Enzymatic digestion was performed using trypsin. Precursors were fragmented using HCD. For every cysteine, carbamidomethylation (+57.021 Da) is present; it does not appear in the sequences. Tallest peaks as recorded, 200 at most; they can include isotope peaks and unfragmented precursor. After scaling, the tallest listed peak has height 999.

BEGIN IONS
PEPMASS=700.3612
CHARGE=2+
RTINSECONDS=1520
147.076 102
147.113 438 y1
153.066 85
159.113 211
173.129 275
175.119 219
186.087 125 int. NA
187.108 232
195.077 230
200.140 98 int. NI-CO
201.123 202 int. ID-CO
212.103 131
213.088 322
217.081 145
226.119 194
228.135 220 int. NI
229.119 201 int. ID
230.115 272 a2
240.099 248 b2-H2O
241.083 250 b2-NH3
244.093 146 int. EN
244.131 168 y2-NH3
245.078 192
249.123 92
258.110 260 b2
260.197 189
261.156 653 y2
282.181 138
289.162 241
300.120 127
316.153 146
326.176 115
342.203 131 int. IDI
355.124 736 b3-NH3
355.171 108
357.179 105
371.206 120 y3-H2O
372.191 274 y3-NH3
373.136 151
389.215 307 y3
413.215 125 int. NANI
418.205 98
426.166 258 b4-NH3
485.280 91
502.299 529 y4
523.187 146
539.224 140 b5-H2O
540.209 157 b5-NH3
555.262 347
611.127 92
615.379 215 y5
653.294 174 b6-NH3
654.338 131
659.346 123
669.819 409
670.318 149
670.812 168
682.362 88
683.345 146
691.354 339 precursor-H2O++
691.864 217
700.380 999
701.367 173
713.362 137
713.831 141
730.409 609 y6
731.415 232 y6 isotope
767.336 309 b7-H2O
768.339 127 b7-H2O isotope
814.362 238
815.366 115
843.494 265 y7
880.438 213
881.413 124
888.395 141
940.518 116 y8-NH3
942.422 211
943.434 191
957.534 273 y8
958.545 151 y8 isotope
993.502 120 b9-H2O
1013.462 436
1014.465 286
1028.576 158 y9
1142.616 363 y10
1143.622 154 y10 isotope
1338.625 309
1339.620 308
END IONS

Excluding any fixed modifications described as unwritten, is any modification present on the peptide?
No, nothing to report.

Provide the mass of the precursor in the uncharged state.
Neutral mass = 2 × (m/z − 1.00728) = 1398.708 Da.

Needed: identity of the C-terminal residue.
K, lysine.

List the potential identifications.
1. QENANIDILQNK | probable